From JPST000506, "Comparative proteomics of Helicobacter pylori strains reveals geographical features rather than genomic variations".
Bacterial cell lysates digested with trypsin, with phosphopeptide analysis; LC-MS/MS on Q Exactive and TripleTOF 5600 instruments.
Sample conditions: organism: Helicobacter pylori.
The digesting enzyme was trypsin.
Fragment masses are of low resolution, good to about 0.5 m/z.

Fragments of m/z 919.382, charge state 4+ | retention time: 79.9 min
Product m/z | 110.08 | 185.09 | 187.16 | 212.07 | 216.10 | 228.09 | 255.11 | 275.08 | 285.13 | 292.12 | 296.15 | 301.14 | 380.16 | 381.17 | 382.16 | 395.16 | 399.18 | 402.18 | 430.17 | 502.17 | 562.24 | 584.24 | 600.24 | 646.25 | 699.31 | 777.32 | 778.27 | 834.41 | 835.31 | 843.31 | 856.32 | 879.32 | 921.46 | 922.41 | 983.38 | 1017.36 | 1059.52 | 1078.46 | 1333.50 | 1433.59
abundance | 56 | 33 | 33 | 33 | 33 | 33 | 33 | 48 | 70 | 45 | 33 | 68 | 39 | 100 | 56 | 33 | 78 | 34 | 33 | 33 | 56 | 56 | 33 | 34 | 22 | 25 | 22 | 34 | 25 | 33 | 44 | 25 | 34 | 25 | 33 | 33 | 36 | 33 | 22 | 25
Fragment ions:
399.18 → b3 +NFH
562.24 → b4 +Y
1078.46 → b9
983.38 → b18 2+
381.17 → b3-H2O
1333.50 → b12-NH3
879.32 → a7
110.08 → immonium H
ID: NFHYTDENGNGTIINC(cam)GGSINSDGTHSFNGTNM(ox)L
Reliability: 60%